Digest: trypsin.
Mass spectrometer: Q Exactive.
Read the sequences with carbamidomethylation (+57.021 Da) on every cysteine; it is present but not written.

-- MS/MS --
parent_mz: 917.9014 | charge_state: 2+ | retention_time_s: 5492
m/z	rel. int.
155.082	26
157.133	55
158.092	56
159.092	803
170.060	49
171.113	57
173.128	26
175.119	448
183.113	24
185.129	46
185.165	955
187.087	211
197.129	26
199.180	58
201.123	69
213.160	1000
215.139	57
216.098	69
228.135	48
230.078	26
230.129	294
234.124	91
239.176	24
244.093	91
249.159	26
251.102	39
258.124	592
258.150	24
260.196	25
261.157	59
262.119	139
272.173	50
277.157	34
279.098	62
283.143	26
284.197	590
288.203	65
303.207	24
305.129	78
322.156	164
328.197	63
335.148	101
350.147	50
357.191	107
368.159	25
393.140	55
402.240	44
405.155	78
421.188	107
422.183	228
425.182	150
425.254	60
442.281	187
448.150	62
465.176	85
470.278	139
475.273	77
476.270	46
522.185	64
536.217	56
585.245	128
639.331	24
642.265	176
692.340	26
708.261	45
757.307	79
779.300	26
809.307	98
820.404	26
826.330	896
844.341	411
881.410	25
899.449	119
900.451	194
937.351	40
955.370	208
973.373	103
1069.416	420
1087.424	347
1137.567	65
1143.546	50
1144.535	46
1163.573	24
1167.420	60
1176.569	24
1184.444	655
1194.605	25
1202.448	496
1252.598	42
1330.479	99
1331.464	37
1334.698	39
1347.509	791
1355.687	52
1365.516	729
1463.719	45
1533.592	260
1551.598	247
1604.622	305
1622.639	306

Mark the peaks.
y1 175.119
y2 335.148
y3 422.183
y4 585.245
y5 642.265
y6 844.341
y7 973.373
y8 1087.424
y9 1202.448
y10 1365.516
y11 1551.598
y12 1622.639
b2 213.160
b3 284.197
b4 470.278
y1-NH3 158.092
y3-NH3 405.155
y6-H2O 826.330
y7-H2O 955.370
y8-H2O 1069.416
y9-H2O 1184.444
y10-H2O 1347.509
y11-H2O 1533.592
y12-H2O 1604.622
a2 185.165
a4 442.281
int(VA) 171.113
int(NE-CO) 216.098
int(DN) 230.078
int(AW-CO) 230.129
int(NE) 244.093
int(YS) 251.102
int(AW) 258.124
int(YD) 279.098
int(WY-CO) 322.156
int(WY) 350.147
int(VAW) 357.191
int(YDN) 393.140
int(AWY) 421.188
int(WYD) 465.176
int(YDNE) 522.185
int(AWYD) 536.217
immonium W 159.092

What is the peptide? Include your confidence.
#1 LVAWYDNEW[Oxidation]GYSCR [highly likely]

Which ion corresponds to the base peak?
Ion: b2. m/z: 213.160. Corresponds to the first 2 residues (LV), charge 1+.

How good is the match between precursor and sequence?
The calculated value is m/z 917.8963, and the resulting error is +5.5 ppm.

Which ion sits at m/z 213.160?
m/z 213.160 represents b2, namely the first 2 residues (LV), charge 1+.